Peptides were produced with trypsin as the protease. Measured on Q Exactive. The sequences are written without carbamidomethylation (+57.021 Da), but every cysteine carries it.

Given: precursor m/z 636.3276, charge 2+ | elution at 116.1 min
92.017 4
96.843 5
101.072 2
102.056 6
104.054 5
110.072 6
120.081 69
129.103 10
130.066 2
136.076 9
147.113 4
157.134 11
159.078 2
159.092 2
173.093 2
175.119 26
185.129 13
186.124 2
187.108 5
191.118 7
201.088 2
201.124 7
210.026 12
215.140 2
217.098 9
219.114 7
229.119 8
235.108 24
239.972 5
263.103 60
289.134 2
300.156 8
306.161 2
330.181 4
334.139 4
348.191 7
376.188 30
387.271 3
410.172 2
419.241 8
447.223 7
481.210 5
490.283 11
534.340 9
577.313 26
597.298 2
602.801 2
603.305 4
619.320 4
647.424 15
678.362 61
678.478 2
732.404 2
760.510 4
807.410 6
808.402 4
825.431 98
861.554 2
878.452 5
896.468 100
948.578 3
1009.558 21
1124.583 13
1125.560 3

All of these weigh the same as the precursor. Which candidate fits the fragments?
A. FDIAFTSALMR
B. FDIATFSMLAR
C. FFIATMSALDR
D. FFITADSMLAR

FDIAFTSALMR, labeled A. Tally of matched b and y ions: 13 for A, 10 for B, 2 for C and 4 for D.

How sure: high, 99%
Marked peaks: 175.119 = y1 | 306.161 = y2 | 419.241 = y3 | 490.283 = y4 | 577.313 = y5 | 678.362 = y6 | 825.431 = y7 | 896.468 = y8 | 1009.558 = y9 | 1124.583 = y10 | 263.103 = b2 | 376.188 = b3 | 447.223 = b4 | 289.134 = y2-17 | 808.402 = y7-17 | 878.452 = y8-18 | 235.108 = a2 | 348.191 = a3 | 157.134 = internal IA-28 | 159.078 = internal SA | 185.129 = internal IA | 191.118 = internal AF-28 | 201.124 = internal DI-28 | 219.114 = internal AF | 229.119 = internal DI | 300.156 = internal DIA | 104.054 = immonium M | 120.081 = immonium F